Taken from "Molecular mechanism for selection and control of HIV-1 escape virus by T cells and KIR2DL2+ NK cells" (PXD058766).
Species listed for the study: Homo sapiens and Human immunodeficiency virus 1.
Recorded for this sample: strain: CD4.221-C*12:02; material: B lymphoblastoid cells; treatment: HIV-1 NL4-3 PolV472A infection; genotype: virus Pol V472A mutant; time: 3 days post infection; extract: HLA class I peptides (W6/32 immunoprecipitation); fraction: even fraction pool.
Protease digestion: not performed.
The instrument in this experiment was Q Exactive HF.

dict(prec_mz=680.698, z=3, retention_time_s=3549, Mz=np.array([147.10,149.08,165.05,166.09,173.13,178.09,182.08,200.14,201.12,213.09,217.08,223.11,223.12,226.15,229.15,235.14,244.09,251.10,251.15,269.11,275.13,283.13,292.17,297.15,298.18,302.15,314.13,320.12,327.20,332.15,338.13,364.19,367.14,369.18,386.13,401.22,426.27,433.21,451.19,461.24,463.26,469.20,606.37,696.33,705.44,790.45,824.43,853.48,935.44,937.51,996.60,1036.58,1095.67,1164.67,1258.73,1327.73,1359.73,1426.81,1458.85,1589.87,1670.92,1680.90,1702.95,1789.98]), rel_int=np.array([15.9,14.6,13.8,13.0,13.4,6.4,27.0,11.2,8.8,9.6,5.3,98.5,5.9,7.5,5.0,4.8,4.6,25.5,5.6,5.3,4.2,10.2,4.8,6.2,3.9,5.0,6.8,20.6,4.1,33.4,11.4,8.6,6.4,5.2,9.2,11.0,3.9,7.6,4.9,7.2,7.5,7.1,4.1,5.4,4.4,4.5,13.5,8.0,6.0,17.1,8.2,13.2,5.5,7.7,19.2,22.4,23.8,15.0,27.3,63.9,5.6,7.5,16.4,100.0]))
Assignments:
y3 +PDT: 332.15
y4 +H: 469.20
y6 +QV: 696.33
y7 +K: 824.43
y8 +L: 937.51
y9 +V: 1036.58
y10 +K: 1164.67
y11 +Y: 1327.73
y12 +V: 1426.81
y13 +Y: 1589.87
y14 +I: 1702.95
y15 +S: 1789.98
b2 +SY: 251.10
b3 +S: 338.13
y2-H2O: 217.08
y3-H2O: 314.13
y4-H2O: 451.19
b3-H2O: 320.12
b4-H2O: 433.21
a2: 223.11
internal-SI-CO: 173.13
internal-SI: 201.12
internal-PD: 213.09
internal-YK: 292.17
internal-YSI: 364.19
internal-SIYV: 463.26
Top candidate: SYSIYVYKVLKQVHPDT
Certainty: 99%
Could also be: none in contention
PTMs: none
Elemental formula: C96H146N22O27
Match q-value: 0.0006
Neutral mass: 2039.072 Da
Order not fixed by the main ion series: S1-Y2, Q12-V13, P15-T17